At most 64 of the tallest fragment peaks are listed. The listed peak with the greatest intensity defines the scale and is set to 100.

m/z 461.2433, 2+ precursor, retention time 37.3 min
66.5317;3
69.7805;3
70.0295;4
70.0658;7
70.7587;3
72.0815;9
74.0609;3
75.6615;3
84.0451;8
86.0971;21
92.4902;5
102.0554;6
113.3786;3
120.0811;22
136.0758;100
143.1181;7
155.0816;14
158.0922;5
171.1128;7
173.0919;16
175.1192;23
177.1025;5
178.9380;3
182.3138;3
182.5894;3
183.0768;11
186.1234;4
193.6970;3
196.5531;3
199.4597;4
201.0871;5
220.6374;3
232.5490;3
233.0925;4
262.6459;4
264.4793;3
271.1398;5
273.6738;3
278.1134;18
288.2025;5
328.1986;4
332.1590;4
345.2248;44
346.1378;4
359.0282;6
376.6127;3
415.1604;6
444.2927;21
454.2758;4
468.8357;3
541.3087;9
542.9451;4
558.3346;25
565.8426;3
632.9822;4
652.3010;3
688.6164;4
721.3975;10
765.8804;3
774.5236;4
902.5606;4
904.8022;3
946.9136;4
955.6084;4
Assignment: EAYNVGIR (confidence 0.99)
Chemical formula: C40H64N12O13
Precursor mass error: +0.5 ppm
Share of listed intensity explained: 66%
Peaks accounted for:
immonium V 72.0815
immonium E-H2O 84.0451
immonium L/I 86.0971
a1 102.0554
immonium Y 136.0758
internal GI-CO 143.1181
y1-NH3 158.0922
internal GI 171.1128
a2 173.0919
y1 175.1192
b2-H2O 183.0768
b2 201.0871
internal NVG 271.1398
internal YN 278.1134
y2 288.2025
y3-NH3 328.1986
y3 345.2248
b3-H2O 346.1378
y4 444.2927
y5-NH3 541.3087
y5 558.3346
y6 721.3975

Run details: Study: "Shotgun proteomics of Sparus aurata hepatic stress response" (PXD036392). Organism of origin: Sparus aurata. Peptides were produced with trypsin as the protease. The mass spectrometer was Q Exactive.